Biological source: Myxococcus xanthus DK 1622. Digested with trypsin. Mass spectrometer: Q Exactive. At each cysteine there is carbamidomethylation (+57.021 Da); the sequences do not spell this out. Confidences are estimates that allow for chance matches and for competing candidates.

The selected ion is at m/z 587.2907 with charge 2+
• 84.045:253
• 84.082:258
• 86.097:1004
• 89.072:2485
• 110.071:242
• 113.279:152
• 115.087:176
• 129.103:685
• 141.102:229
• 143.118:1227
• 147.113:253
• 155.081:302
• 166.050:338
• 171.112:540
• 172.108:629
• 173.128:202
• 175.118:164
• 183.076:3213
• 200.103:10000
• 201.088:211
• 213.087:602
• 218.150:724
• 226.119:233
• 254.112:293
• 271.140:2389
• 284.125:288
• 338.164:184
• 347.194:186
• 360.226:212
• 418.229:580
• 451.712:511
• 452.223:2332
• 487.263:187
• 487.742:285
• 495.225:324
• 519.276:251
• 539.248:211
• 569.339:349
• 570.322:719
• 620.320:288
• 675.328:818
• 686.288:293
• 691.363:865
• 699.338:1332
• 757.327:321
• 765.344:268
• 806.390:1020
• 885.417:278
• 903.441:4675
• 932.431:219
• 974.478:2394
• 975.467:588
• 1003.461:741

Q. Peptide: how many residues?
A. Its length is 12 residues.

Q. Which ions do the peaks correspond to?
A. 200.103 is b2+; 903.441 is y9+; 183.076 is b2-NH3+; 974.478 is y10+; 271.140 is b3+; 452.223 is y9++; 806.390 is y8+; 691.363 is y7+; 218.150 is y2+; 129.103 is y1-H2O+; 172.108 is a2+; 213.087 is int(PD); 418.229 is y4+; 254.112 is b3-NH3+; 620.320 is y6+; 284.125 is int(APD); 487.742 is y10++; 84.082 is imm. K-NH3; 84.045 is imm. E-H2O; 147.113 is y1+; 519.276 is y5+; 201.088 is int(AE); 347.194 is y3+

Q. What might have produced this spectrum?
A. AQAPDATTAEAK [very high, 99%]

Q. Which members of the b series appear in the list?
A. b2 and b3.

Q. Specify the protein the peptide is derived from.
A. Lipoprotein (MXAN_7220, Q1CW90), residues 24 to 35.